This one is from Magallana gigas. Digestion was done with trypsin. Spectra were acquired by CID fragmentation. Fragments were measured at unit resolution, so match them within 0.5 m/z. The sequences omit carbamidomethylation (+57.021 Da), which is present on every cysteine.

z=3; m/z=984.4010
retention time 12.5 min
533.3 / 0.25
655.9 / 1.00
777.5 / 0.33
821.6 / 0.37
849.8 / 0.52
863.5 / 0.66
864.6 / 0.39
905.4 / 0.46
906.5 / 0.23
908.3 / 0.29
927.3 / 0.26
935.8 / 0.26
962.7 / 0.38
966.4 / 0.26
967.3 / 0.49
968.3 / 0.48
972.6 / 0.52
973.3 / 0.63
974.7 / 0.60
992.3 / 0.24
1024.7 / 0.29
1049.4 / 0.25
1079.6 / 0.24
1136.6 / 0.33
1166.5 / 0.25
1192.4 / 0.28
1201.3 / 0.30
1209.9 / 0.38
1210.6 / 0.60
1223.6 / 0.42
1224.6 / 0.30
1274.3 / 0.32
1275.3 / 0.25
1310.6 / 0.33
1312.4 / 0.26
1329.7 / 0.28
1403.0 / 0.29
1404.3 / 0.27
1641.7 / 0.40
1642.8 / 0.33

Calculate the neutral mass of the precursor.
Result 2950.181 Da; calc: (m/z − 1.00728) × 3.

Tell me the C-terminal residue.
Lysine [K].

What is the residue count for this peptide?
28 residues.

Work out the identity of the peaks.
mz,ion
533.3,y(4)
863.5,y(7)
1166.5,y(10)
908.3,y(17)++
1274.3,y(24)++
849.8,y(24)+++
905.4,b(8)
1049.4,b(10)
1136.6,b(11)
1209.9,b(24)++
1403.0,b(27)++
935.8,b(27)+++
1201.3,b(24)-H2O++
1329.7,b(26)-H2O++
655.9,b(13)++ or y(12)++
821.6,y(15)++ or b(16)++
992.3,b(9) or y(8)
1079.6,y(9) or b(22)-H2O++
1223.6,y(11) or b(12)
1310.6,y(12) or b(13)
1641.7,b(16) or y(15)
864.6,y(7) 13C
906.5,b(8) 13C

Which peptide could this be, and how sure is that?
MSADRESQSGSSSSEDSGSSESKDEQEK [99%]

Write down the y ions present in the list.
y4, y7, y10, y17 and y24.

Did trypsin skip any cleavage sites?
Cleavage was missed after R5 and K23, for a total of 2.

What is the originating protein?
Stress-70 protein, mitochondrial (CGI_10016162, K1P9D0), residues 671 to 698 (other genes whose proteins hold it: 7).